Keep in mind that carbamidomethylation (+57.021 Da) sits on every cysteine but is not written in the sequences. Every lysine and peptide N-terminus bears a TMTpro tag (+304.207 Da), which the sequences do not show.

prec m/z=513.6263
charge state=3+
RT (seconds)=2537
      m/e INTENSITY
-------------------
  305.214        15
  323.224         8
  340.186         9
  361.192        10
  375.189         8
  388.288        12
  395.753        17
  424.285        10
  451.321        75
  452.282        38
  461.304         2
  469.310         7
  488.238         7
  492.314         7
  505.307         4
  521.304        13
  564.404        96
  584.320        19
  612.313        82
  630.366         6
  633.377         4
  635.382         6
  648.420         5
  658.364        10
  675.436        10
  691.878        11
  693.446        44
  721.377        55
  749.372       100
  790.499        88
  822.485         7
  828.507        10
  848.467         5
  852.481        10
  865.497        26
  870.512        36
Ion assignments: b3 749.372; y2 564.404; y4 790.499; b2 612.313; y1 451.321; a3 721.377; y3 693.446; b1 452.282; a2 584.320; y4 2+ 395.753; cleaved tag 305.214; a1 424.285; y3-H2O 675.436; internal PEL 340.186; b3 2+ 375.189; b5 2+ 488.238
Peptide matches:
#1 FCHPELK 0.99
Chemical formula: C58[13C]14H113N13[15N]4O17S
Calculated monoisotopic mass: 1537.8572 Da
Precursor mass error: -0.1 ppm
Share of listed intensity explained: 77%
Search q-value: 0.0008
From protein: Collagen alpha-1(III) chain (COL3A1, P02461)
Position in protein: 1267-1273
Organism: Homo sapiens

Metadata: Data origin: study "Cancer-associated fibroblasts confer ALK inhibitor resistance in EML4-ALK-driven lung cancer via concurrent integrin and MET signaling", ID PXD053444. The sample originates from Homo sapiens. Urea lysis, reduction/alkylation, Lys-C digestion, TMTpro 16-plex labelling, pooling, high-pH reversed-phase fractionation into 24 concatenated fractions; nanoLC C18 120-min gradient, Q Exactive HF-X, top-20 DDA. Sample conditions: run type: fraction series; extract: whole proteome (no phospho-enrichment); tmt channels: vehicle (DMSO) or ALK inhibitor (AL1), monoculture or coculture with fibroblasts, 4 replicates each; fraction: 18.